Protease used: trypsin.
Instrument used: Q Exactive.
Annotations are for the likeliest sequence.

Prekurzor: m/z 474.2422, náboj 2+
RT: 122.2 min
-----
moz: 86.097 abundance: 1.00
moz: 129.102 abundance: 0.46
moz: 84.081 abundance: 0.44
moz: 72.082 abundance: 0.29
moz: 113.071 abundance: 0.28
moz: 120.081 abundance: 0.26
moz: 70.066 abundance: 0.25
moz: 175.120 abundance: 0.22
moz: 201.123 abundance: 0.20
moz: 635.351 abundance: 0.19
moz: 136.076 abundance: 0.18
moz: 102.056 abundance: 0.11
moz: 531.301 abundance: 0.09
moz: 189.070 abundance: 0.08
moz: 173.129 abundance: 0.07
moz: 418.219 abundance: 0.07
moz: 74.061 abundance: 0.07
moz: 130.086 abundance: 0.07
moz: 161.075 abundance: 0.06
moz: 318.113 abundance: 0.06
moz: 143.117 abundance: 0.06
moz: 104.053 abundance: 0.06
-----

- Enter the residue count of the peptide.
  Residue count: 8.

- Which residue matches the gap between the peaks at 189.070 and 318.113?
  Difference 129.043, in line with glutamate (E) (residue mass 129.043).

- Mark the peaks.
  175.120 y1 +R, 418.219 y3 +GW, 531.301 y4 +I, 189.070 b2 +GM, 318.113 b3 +E, 161.075 a2, 72.082 Imm-V, 86.097 Imm-L/I, 102.056 Imm-E, 104.053 Imm-M

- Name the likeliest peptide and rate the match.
  GMEVIGWR (near certain, 98%)

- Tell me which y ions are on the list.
  y1, y3 and y4.